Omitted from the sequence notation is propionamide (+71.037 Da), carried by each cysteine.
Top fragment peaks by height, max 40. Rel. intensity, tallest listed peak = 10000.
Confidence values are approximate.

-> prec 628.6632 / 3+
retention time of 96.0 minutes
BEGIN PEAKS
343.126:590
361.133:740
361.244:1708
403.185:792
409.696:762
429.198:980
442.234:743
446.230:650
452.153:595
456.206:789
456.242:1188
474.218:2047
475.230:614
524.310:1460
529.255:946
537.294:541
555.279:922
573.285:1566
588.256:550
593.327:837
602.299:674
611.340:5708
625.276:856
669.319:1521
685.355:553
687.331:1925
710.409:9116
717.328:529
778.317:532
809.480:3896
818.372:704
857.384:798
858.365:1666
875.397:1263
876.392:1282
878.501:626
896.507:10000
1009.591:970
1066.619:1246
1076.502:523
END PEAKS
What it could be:
1. ASSDLVNMGISVVSYTLK, almost certain, 99%
Elemental formula: C82H138N20O28S | Calculated mass: 1882.9710 Da | Precursor error: -1.7 ppm | Species: Homo sapiens | Specificity: one end was not made by the enzyme
Marked peaks: b4-H2O 343.126, b4 361.133, y3 361.244, int SSDL 403.185, b5-H2O 456.206, b5 474.218, y4 524.310, b6-H2O 555.279, b6 573.285, y5-H2O 593.327, y5 611.340, b7-H2O 669.319, b7 687.331, y6 710.409, y7 809.480, b8 818.372, b9-H2O 857.384, b9-NH3 858.365, b9 875.397, y8-H2O 878.501, y8 896.507, y9 1009.591, y10 1066.619

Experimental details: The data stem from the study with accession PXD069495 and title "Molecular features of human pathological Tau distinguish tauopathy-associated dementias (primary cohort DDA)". The sample comes from Homo sapiens. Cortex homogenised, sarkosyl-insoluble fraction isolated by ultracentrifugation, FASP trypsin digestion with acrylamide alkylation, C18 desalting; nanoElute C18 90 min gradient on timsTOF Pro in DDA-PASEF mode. Conditions of this sample: material: cerebral cortex; clinical group: chronic traumatic encephalopathy; extract: sarkosyl-insoluble fraction. Digested with trypsin. The spectra were recorded on timsTOF Pro.